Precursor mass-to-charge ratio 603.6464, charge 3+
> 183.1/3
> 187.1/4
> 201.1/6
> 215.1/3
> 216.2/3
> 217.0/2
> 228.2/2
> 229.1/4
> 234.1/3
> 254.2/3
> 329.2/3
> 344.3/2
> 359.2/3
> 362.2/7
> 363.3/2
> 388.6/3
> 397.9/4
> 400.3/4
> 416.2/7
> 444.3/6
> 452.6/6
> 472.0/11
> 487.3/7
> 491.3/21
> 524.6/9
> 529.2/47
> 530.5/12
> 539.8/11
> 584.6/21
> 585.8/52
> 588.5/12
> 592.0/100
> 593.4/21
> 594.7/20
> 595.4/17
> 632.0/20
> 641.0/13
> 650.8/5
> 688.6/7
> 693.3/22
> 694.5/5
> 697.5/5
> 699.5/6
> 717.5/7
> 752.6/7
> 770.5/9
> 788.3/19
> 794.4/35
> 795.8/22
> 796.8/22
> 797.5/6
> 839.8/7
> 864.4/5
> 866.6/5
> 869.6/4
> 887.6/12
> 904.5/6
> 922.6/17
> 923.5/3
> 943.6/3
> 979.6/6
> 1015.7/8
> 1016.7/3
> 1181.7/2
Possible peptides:
1) LSSQISTAVQTTTENTK [very high]
Molecular formula: C74H129N21O31; Calculated mass: 1807.9163 Da; Precursor error: +0.6 ppm; Matched intensity: 54%; Cleavages seen: 11 of 16; Observed mass: 1807.917 Da
Peak identities: 183.1 b2-18 | 201.1 b2 | 344.3 y3-18 | 362.2 y3 | 363.3 y3 M+1 | 416.2 b4 | 444.3 b9^2 | 491.3 y4 | 529.2 b5 | 588.5 y11-18^2 or a6 | 592.0 y5 | 632.0 y12-18^2 | 641.0 y12^2 | 693.3 y6 | 697.5 y13^2 | 699.5 b7-18 | 717.5 b7 | 770.5 b8-18 | 788.3 b8 | 794.4 y7 | 869.6 b9-18 | 887.6 b9 | 922.6 y8 | 923.5 y8 M+1 | 1015.7 b10 | 1016.7 b10 M+1

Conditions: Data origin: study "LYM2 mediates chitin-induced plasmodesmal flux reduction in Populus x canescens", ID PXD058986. Sample species: Populus tremula x Populus alba. The sample: strain: INRA 717-1B4; material: leaf; extract: chitin bead affinity pull-down, SDS-PAGE gel slice in-gel tryptic digest. enzyme=trypsin. Measured on LTQ Orbitrap Velos. MS2 resolution: low (0.5 m/z tolerance).